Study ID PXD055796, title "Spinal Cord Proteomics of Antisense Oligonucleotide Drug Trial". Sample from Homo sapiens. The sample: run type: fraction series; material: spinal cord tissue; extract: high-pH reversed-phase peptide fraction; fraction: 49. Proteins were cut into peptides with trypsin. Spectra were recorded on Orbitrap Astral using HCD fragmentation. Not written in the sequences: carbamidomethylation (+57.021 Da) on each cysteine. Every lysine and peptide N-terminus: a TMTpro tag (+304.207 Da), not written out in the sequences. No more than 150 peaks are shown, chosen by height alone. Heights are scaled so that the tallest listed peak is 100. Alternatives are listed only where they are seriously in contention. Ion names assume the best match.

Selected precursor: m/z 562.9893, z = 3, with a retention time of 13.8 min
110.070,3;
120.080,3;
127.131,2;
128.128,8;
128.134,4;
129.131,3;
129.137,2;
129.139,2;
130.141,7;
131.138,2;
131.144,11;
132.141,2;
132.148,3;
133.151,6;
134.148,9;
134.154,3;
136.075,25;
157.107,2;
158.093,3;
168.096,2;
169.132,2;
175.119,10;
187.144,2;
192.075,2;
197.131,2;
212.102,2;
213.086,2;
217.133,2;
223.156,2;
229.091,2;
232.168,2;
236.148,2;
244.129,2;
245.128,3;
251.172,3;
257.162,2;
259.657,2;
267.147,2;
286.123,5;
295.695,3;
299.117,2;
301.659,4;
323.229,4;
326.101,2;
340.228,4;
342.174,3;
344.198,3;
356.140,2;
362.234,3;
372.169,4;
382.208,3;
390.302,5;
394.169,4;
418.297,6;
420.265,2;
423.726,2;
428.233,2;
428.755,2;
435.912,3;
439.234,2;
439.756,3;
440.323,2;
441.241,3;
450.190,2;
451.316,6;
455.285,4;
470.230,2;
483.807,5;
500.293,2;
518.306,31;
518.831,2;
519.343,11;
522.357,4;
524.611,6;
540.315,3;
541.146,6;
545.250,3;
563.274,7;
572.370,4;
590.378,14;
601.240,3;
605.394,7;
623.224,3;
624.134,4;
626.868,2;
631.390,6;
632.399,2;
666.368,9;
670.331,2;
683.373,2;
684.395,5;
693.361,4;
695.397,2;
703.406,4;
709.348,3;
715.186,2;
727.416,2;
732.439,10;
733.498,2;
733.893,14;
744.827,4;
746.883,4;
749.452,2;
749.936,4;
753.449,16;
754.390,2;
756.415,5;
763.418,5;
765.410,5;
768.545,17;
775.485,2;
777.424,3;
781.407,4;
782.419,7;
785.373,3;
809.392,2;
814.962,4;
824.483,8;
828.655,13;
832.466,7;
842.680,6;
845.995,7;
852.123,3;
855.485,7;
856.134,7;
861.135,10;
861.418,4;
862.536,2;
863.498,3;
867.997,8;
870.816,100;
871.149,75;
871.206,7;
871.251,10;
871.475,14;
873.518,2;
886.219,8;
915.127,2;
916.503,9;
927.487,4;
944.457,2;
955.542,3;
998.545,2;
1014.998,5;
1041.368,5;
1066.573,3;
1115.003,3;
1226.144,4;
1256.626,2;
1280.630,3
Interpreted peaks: 175.119 [y1 +R], 518.306 [y4 +PFV], 259.657 [y4^2], 631.390 [y5 +I], 732.439 [y6 +T], 418.297 [b1 +L], 519.343 [b2 +T], 590.378 [b3 +A], 753.449 [b4 +Y], 824.483 [b5 +A], 157.107 [y1-H2O], 158.093 [y1-NH3], 257.162 [y2-NH3], 500.293 [y4-H2O], 423.726 [y7-NH3^2], 916.503 [y8-H2O], 572.370 [b3-H2O], 390.302 [a1], 344.198 [PFV internal], 120.080 [F immonium], 136.075 [Y immonium], 127.131 [tag reporter], 128.128 [tag reporter], 128.134 [tag reporter], 129.131 [tag reporter], 129.137 [tag reporter], 129.139 [tag reporter], 130.141 [tag reporter], 131.138 [tag reporter], 131.144 [tag reporter], 132.141 [tag reporter], 132.148 [tag reporter], 133.151 [tag reporter], 134.148 [tag reporter], 134.154 [tag reporter], 632.399 [y5+i]
Peptide call: LTAYAMTIPFVR
Reliability: near certain
PTMs: only the fixed ones
Precursor mass error: -2.3 ppm
Intensity explained: 28%
Bonds covered: 9 of 11
Protein: Trifunctional enzyme subunit alpha, mitochondrial (HADHA, P40939)
Species: Homo sapiens